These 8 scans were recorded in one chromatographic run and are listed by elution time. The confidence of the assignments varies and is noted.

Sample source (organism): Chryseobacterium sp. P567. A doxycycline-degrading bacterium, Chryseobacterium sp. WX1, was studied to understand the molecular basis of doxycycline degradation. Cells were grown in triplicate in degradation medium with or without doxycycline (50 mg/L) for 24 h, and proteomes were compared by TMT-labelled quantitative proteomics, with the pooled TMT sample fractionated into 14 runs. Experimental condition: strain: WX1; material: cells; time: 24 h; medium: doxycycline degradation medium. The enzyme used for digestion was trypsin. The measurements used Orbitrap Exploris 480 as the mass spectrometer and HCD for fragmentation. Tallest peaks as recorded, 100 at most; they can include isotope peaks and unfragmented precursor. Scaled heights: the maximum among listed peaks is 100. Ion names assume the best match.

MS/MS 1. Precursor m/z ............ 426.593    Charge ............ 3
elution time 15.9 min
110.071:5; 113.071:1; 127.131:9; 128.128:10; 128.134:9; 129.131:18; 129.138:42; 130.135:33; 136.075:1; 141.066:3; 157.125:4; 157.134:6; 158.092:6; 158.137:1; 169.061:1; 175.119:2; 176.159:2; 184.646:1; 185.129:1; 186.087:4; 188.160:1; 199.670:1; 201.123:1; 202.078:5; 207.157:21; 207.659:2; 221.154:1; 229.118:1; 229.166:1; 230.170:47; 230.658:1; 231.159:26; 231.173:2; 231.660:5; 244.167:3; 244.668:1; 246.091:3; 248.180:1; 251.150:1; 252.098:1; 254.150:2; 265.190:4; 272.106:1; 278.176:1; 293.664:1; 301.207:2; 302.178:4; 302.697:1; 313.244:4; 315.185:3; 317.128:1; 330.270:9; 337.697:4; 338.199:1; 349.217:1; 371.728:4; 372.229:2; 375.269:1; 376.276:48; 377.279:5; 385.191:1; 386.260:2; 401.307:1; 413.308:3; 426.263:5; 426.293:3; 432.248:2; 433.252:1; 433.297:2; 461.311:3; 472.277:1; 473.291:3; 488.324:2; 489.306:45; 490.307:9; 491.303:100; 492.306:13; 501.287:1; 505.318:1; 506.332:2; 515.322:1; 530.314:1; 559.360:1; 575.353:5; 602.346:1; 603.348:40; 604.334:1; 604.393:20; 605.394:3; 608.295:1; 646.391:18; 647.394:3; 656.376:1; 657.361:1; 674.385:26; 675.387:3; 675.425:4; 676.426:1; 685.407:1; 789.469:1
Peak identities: 376.276 = y(1), 491.303 = y(2), 302.697 = y(3)^2, 675.425 = y(4), 789.469 = y(5), 489.306 = b(2), 603.348 = b(3), 302.178 = b(3)^2, 674.385 = b(4), 337.697 = b(4)^2, 473.291 = y(2)-H2O, 472.277 = b(2)-NH3, 293.664 = b(3)-NH3^2, 656.376 = b(4)-H2O, 657.361 = b(4)-NH3, 330.270 = a(1), 461.311 = a(2), 575.353 = a(3), 646.391 = a(4), 157.134 = internal AI-CO, 158.092 = internal NA-CO, 185.129 = internal AI, 186.087 = internal NA, 201.123 = internal ID-CO, 229.118 = internal ID, 246.091 = internal MN, 317.128 = internal MNA, 230.170 = cleaved tag, 127.131 = reporter, 128.128 = reporter, 128.134 = reporter, 129.131 = reporter, 129.138 = reporter, 130.135 = reporter, 158.137 = internal AI-CO M+1, 231.173 = cleaved tag M+1, 338.199 = b(4)^2 M+1, 377.279 = y(1) M+1, 490.307 = b(2) M+1, 492.306 = y(2) M+1, 647.394 = a(4) M+1, 675.387 = b(4) M+1, 676.426 = y(4) M+1
ID: K[TMT6plex]MNAIDK[TMT6plex]
Match confidence: 70%
Could also be: anything else [30%]

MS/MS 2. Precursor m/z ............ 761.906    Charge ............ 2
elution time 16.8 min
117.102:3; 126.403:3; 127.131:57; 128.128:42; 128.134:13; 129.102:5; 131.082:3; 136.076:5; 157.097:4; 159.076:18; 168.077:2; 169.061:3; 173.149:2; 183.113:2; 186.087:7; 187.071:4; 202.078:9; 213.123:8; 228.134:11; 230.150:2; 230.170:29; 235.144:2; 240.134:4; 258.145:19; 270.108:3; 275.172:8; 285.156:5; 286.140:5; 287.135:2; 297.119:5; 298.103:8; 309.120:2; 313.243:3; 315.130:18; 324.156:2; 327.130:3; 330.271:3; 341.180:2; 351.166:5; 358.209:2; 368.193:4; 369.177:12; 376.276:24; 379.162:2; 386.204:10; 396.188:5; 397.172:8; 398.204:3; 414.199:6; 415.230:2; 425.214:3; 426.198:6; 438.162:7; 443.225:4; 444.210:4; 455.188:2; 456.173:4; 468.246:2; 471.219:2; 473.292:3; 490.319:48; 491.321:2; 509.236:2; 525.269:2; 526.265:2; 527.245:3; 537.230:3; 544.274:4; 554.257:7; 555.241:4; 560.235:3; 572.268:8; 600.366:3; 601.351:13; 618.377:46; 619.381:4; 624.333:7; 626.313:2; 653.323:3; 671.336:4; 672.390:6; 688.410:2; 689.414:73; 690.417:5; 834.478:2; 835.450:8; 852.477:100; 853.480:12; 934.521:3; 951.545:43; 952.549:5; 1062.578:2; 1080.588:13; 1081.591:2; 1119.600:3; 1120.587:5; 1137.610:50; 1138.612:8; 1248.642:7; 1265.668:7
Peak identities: 376.276 = y(1), 490.319 = y(2), 618.377 = y(3), 689.414 = y(4), 852.477 = y(5), 951.545 = y(6), 1080.588 = y(7), 1137.610 = y(8), 1265.668 = y(9), 159.076 = b(2), 258.145 = b(3), 386.204 = b(4), 443.225 = b(5), 572.268 = b(6), 671.336 = b(7), 473.292 = y(2)-NH3, 600.366 = y(3)-H2O, 601.351 = y(3)-NH3, 672.390 = y(4)-NH3, 835.450 = y(5)-NH3, 934.521 = y(6)-NH3, 1062.578 = y(7)-H2O, 1119.600 = y(8)-H2O, 1120.587 = y(8)-NH3, 1248.642 = y(9)-NH3, 624.333 = y(9)-H2O^2, 240.134 = b(3)-H2O, 368.193 = b(4)-H2O, 369.177 = b(4)-NH3, 425.214 = b(5)-H2O, 426.198 = b(5)-NH3, 554.257 = b(6)-H2O, 555.241 = b(6)-NH3, 653.323 = b(7)-H2O, 230.150 = a(3), 358.209 = a(4), 415.230 = a(5), 544.274 = a(6), 129.102 = internal GV-CO, 157.097 = internal GV, 169.061 = internal GE-H2O, 186.087 = internal QG, 187.071 = internal GE, 228.134 = internal VQ, 285.156 = internal GVQ, 286.140 = internal GEV, 297.119 = internal QGE-H2O, 315.130 = internal QGE, 414.199 = internal VQGE, 136.076 = imm(Y), 230.170 = cleaved tag, 127.131 = reporter, 128.128 = reporter, 128.134 = reporter, 491.321 = y(2) M+1, 619.381 = y(3) M+1, 690.417 = y(4) M+1, 853.480 = y(5) M+1, 952.549 = y(6) M+1, 1081.591 = y(7) M+1, 1138.612 = y(8) M+1
ID: TGVQGEVYAQNK[TMT6plex]
Match confidence: 99%
Modified residues: a TMT 6/10/11-plex tag on K12; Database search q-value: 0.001; Residues whose order the peaks leave open: T1-G2

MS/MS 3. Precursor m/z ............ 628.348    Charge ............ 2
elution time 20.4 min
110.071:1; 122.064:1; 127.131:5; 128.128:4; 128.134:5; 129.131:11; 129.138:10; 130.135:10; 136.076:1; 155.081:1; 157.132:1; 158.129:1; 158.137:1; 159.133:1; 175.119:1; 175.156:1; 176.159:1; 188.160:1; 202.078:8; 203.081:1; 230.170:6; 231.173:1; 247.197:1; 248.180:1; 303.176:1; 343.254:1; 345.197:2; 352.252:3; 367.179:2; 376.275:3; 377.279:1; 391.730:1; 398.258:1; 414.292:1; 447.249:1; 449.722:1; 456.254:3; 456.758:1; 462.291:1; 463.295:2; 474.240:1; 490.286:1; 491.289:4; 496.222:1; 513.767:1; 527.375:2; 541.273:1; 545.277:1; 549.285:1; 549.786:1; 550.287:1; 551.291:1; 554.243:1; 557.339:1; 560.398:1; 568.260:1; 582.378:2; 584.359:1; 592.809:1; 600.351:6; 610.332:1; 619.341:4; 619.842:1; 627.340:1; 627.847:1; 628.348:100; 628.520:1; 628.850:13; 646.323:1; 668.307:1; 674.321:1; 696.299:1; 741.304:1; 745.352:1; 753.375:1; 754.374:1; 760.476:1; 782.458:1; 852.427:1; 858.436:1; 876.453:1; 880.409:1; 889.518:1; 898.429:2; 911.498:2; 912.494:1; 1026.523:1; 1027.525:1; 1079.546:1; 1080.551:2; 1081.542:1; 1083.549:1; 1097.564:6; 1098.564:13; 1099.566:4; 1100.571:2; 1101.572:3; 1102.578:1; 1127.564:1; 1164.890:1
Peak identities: 376.275 = y(1), 560.398 = y(3), 782.458 = y(5), 391.730 = y(5)^2, 911.498 = y(6), 456.254 = y(6)^2, 345.197 = b(1), 474.240 = b(2), 545.277 = b(3), 696.299 = b(4), 447.249 = y(6)-H2O^2, 668.307 = a(4), 619.341 = p-H2O^2, 628.348 = p^2, 230.170 = cleaved tag, 127.131 = reporter, 128.128 = reporter, 128.134 = reporter, 129.131 = reporter, 129.138 = reporter, 130.135 = reporter, 231.173 = cleaved tag M+1, 377.279 = y(1) M+1, 456.758 = y(6)^2 M+1, 619.842 = p-H2O^2 M+1, 628.850 = p^2 M+1, 912.494 = y(6) M+1
ID: [TMT6plex]-DEAEALK[TMT6plex], carrying a sodium ion in place of a proton (+21.982 Da) at an undetermined site
Match confidence: 90%

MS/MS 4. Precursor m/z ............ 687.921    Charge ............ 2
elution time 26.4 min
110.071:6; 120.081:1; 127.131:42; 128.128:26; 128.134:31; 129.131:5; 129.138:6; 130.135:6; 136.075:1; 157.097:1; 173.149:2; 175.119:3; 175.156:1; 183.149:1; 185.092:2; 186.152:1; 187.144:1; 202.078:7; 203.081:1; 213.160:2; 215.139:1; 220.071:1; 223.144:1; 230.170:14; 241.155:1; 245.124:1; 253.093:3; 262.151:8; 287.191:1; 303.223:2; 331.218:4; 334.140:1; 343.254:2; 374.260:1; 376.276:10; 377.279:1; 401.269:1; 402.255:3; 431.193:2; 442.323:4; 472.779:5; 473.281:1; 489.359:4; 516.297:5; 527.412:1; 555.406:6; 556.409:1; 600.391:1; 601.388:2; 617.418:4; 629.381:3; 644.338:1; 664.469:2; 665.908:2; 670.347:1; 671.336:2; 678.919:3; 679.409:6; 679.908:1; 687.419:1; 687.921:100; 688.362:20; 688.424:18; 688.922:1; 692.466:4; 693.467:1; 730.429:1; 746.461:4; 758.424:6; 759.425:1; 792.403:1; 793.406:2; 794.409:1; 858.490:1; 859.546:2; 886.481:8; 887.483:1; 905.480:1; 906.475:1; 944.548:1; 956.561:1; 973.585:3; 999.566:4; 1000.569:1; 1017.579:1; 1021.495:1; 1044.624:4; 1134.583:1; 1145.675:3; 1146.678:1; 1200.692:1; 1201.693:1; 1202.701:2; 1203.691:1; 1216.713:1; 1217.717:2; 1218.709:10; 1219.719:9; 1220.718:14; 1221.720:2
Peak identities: 376.276 = y(1), 489.359 = y(2), 617.418 = y(3), 746.461 = y(4), 859.546 = y(5), 973.585 = y(6), 1044.624 = y(7), 331.218 = b(1), 402.255 = b(2), 516.297 = b(3), 629.381 = b(4), 758.424 = b(5), 886.481 = b(6), 999.566 = b(7), 600.391 = y(3)-NH3, 956.561 = y(6)-NH3, 303.223 = a(1), 374.260 = a(2), 601.388 = a(4), 730.429 = a(5), 858.490 = a(6), 678.919 = p-H2O^2, 679.409 = p-NH3^2, 687.921 = p^2, 230.170 = cleaved tag, 127.131 = reporter, 128.128 = reporter, 128.134 = reporter, 129.131 = reporter, 129.138 = reporter, 130.135 = reporter, 377.279 = y(1) M+1, 679.908 = p-NH3^2 M+1, 688.424 = p^2 M+1, 688.922 = p^2 M+2, 759.425 = b(5) M+1, 887.483 = b(6) M+1, 1000.569 = b(7) M+1
ID: [TMT6plex]-TANLEQIK[TMT6plex]
Match confidence: 99%
Modified residues: a TMT 6/10/11-plex tag on the N-terminus and a TMT 6/10/11-plex tag on K8; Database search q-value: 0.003; Residues whose order the peaks leave open: none

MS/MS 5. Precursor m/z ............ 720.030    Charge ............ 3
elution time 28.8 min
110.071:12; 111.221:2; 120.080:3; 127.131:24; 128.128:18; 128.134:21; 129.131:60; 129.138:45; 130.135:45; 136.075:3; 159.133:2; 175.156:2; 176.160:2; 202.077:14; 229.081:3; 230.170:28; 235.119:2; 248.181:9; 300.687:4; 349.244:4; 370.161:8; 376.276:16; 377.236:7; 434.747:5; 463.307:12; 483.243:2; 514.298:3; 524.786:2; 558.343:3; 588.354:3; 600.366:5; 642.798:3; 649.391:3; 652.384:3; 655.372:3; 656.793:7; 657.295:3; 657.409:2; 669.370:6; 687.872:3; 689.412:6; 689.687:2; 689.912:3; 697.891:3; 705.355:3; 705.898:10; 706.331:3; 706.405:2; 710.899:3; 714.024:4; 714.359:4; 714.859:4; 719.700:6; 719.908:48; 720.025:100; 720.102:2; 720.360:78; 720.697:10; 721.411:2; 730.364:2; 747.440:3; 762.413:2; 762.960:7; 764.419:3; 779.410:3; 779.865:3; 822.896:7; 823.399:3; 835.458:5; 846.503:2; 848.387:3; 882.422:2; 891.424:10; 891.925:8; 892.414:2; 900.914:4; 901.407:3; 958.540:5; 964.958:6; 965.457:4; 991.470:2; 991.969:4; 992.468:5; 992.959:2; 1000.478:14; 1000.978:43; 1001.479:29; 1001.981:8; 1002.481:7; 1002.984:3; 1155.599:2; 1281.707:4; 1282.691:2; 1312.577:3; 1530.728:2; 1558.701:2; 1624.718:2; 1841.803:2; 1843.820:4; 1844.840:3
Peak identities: 376.276 = y(1), 463.307 = y(2), 600.366 = y(3), 300.687 = y(3)^2, 747.440 = y(4), 846.503 = y(5), 1155.599 = y(8), 714.859 = y(10)^2, 822.896 = y(12)^2, 891.424 = y(13)^2, 377.236 = b(1), 514.298 = b(2), 730.364 = b(4), 1312.577 = b(9), 656.793 = b(9)^2, 706.331 = b(10)^2, 1558.701 = b(11), 779.865 = b(11)^2, 848.387 = b(12)^2, 882.422 = y(13)-H2O^2, 349.244 = a(1), 1530.728 = a(11), 714.024 = p-H2O^3, 720.025 = p^3, 110.071 = imm(H), 120.080 = imm(F), 230.170 = cleaved tag, 127.131 = reporter, 128.128 = reporter, 128.134 = reporter, 129.131 = reporter, 129.138 = reporter, 130.135 = reporter, 657.295 = b(9)^2 M+1, 714.359 = p-H2O^3 M+1, 720.360 = p^3 M+1, 720.697 = p^3 M+2, 823.399 = y(12)^2 M+1, 891.925 = y(13)^2 M+1
ID: [TMT6plex]-FHSEC[Carbamidomethyl]ITGEVFHSK[TMT6plex] + a sodium ion in place of a proton (+21.982 Da) (site open)
Match confidence: 90%

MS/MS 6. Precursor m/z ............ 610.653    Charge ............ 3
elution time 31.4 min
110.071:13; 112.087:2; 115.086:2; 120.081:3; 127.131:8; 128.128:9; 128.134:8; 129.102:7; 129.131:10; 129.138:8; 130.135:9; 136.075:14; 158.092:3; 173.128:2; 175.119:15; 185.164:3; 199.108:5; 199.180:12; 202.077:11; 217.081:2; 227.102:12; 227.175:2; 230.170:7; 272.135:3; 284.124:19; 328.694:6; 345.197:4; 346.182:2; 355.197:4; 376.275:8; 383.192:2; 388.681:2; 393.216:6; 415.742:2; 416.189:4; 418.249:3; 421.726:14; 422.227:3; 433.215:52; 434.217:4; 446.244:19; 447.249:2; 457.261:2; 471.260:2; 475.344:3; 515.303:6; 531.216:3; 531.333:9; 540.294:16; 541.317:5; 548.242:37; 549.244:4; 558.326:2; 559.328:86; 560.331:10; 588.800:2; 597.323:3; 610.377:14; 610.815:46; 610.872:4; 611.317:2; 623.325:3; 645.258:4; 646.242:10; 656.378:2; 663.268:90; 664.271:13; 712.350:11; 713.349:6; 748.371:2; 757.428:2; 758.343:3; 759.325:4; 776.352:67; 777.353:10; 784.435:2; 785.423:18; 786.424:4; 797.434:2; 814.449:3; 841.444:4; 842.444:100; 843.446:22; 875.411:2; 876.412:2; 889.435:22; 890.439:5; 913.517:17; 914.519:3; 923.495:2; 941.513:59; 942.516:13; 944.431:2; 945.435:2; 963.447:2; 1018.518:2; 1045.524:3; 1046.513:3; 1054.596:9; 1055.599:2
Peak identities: 175.119 = y(1), 346.182 = y(3), 433.215 = y(4), 548.242 = y(5), 663.268 = y(6), 776.352 = y(7), 388.681 = y(7)^2, 889.435 = y(8), 1045.524 = y(10), 345.197 = b(1), 446.244 = b(2), 559.328 = b(3), 656.378 = b(4), 785.423 = b(5), 842.444 = b(6), 941.513 = b(7), 1054.596 = b(8), 158.092 = y(1)-NH3, 272.135 = y(2)-NH3, 416.189 = y(4)-NH3, 531.216 = y(5)-NH3, 645.258 = y(6)-H2O, 646.242 = y(6)-NH3, 758.343 = y(7)-H2O, 759.325 = y(7)-NH3, 541.317 = b(3)-H2O, 923.495 = b(7)-H2O, 418.249 = a(2), 531.333 = a(3), 757.428 = a(5), 814.449 = a(6), 913.517 = a(7), 199.108 = internal PE-CO, 199.180 = internal II-CO, 227.102 = internal PE, 227.175 = internal II, 284.124 = internal PEG, 383.192 = internal PEGV, 112.087 = imm(R-NH3), 230.170 = cleaved tag, 127.131 = reporter, 128.128 = reporter, 128.134 = reporter, 129.131 = reporter, 129.138 = reporter, 130.135 = reporter, 434.217 = y(4) M+1, 447.249 = b(2) M+1, 549.244 = y(5) M+1, 560.331 = b(3) M+1, 664.271 = y(6) M+1, 777.353 = y(7) M+1, 786.424 = b(5) M+1, 843.446 = b(6) M+1, 890.439 = y(8) M+1, 914.519 = a(7) M+1, 942.516 = b(7) M+1, 1055.599 = b(8) M+1
ID: [TMT6plex]-DTLPEGVIIN[Deamidated]DSGNR
Match confidence: 99%
Modified residues: a TMT 6/10/11-plex tag on the N-terminus and deamidation on N10; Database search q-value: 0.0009; Residues whose order the peaks leave open: G13-N14

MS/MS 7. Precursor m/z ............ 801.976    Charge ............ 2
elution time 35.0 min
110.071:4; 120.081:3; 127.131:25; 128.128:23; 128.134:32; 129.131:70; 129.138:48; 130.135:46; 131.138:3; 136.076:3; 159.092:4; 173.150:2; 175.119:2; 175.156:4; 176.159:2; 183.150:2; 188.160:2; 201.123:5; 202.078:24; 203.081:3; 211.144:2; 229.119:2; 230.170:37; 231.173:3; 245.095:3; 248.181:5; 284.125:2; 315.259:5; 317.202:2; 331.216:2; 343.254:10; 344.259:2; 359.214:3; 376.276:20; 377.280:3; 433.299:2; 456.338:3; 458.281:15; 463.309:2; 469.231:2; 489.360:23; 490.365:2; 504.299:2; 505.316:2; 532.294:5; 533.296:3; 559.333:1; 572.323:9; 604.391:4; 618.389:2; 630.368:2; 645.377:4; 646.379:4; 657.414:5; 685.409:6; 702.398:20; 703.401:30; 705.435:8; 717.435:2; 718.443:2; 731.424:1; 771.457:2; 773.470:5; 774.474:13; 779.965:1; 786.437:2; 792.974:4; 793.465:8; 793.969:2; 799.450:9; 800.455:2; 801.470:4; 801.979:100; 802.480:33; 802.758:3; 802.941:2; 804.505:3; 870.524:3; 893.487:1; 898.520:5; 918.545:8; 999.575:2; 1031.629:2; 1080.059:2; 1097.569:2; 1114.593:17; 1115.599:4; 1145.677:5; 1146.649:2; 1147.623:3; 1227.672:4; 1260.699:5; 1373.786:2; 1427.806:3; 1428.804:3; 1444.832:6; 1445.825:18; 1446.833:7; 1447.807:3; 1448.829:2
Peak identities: 376.276 = y(1), 489.360 = y(2), 604.391 = y(3), 705.435 = y(4), 804.505 = y(5), 918.545 = y(6), 1031.629 = y(7), 1145.677 = y(8), 1260.699 = y(9), 343.254 = b(1), 458.281 = b(2), 572.323 = b(3), 685.409 = b(4), 799.450 = b(5), 898.520 = b(6), 999.575 = b(7), 1114.593 = b(8), 1227.672 = b(9), 1097.569 = b(8)-NH3, 315.259 = a(1), 657.414 = a(4), 771.457 = a(5), 870.524 = a(6), 792.974 = p-H2O^2, 793.465 = p-NH3^2, 801.979 = p^2, 230.170 = cleaved tag, 127.131 = reporter, 128.128 = reporter, 128.134 = reporter, 129.131 = reporter, 129.138 = reporter, 130.135 = reporter, 131.138 = reporter, 231.173 = cleaved tag M+1, 344.259 = b(1) M+1, 377.280 = y(1) M+1, 490.365 = y(2) M+1, 793.969 = p-NH3^2 M+1, 800.455 = b(5) M+1, 802.480 = p^2 M+1, 1115.599 = b(8) M+1
ID: [TMT6plex]-LN[Deamidated]NINVTDIK[TMT6plex]
Match confidence: 99%
Modified residues: a TMT 6/10/11-plex tag on the N-terminus, deamidation on N2 and a TMT 6/10/11-plex tag on K10; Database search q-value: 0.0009; Residues whose order the peaks leave open: none

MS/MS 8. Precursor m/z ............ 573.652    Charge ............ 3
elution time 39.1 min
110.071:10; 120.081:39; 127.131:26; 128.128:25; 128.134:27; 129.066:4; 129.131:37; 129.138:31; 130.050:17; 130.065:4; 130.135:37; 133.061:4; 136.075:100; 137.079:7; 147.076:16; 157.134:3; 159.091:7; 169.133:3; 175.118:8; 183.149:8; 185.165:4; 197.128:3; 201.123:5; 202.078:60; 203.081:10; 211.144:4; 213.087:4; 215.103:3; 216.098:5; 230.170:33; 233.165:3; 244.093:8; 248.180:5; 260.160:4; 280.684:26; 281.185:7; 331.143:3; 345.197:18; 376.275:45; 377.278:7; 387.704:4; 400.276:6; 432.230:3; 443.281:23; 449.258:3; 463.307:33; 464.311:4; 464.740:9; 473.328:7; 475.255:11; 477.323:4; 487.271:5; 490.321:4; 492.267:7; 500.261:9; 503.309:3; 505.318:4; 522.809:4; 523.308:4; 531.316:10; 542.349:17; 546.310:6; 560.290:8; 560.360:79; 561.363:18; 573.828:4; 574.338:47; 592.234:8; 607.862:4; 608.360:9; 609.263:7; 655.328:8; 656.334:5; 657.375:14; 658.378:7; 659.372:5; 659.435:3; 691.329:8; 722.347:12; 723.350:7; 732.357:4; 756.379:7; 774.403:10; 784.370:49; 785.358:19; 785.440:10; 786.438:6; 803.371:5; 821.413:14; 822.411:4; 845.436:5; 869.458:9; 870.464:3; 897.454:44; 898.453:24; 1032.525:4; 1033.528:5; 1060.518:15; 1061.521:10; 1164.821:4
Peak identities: 376.275 = y(1), 463.307 = y(2), 560.360 = y(3), 280.684 = y(3)^2, 659.435 = y(4), 345.197 = b(1), 492.267 = b(2), 655.328 = b(3), 784.370 = b(4), 897.454 = b(5), 1060.518 = b(6), 542.349 = y(3)-H2O, 756.379 = a(4), 869.458 = a(5), 1032.525 = a(6), 169.133 = internal VP-CO, 197.128 = internal VP, 120.081 = imm(F), 136.075 = imm(Y), 230.170 = cleaved tag, 127.131 = reporter, 128.128 = reporter, 128.134 = reporter, 129.131 = reporter, 129.138 = reporter, 130.135 = reporter, 137.079 = imm(Y) M+1, 281.185 = y(3)^2 M+1, 377.278 = y(1) M+1, 464.311 = y(2) M+1, 561.363 = y(3) M+1, 656.334 = b(3) M+1, 870.464 = a(5) M+1, 898.453 = b(5) M+1, 1033.528 = a(6) M+1, 1061.521 = b(6) M+1
ID: [TMT6plex]-N[Deamidated]FYELYVPSK[TMT6plex]
Match confidence: 99%
Modified residues: a TMT 6/10/11-plex tag on the N-terminus, deamidation on N1 and a TMT 6/10/11-plex tag on K10; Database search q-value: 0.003; Residues whose order the peaks leave open: none